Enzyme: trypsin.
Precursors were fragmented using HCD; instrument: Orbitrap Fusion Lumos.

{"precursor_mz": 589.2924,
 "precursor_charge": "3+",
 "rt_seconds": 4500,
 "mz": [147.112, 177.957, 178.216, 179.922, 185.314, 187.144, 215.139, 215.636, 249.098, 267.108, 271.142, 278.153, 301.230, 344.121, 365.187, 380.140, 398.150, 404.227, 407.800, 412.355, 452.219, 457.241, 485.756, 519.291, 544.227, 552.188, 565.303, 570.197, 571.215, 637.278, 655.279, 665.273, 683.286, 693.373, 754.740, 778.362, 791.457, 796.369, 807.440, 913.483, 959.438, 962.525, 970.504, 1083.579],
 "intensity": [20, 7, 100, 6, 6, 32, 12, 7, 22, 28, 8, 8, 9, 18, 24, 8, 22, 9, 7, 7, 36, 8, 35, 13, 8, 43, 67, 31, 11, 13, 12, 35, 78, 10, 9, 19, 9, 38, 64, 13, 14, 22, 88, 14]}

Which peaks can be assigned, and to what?
y1 = 147.112 | y2 = 278.153 | y3 = 365.187 | y4 = 452.219 | y5 = 565.303 | y6 = 807.440 | y6²⁺ = 404.227 | y7 = 970.504 | y7²⁺ = 485.756 | y8 = 1083.579 | b2 = 267.108 | b3 = 398.150 | b5 = 570.197 | b6 = 683.286 | b7 = 796.369 | b8 = 959.438 | b2-H2O = 249.098 | b3-H2O = 380.140 | b5-H2O = 552.188 | b6-H2O = 665.273 | b7-H2O = 778.362 | LYK(+114.04) internal = 519.291

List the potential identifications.
EHMGDILYK(+114.04)LSSMK
Chance of being right: 99%
Other candidates: none

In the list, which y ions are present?
y1, y2, y3, y4, y5, y6, y7 and y8.

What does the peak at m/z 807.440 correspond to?
That's y6 at m/z 807.440, in other words the last 6 residues (KLSSMK), charge 1+.

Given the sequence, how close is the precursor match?
We calculate m/z 589.2919, so the error is +0.8 ppm.

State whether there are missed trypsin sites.
It has none.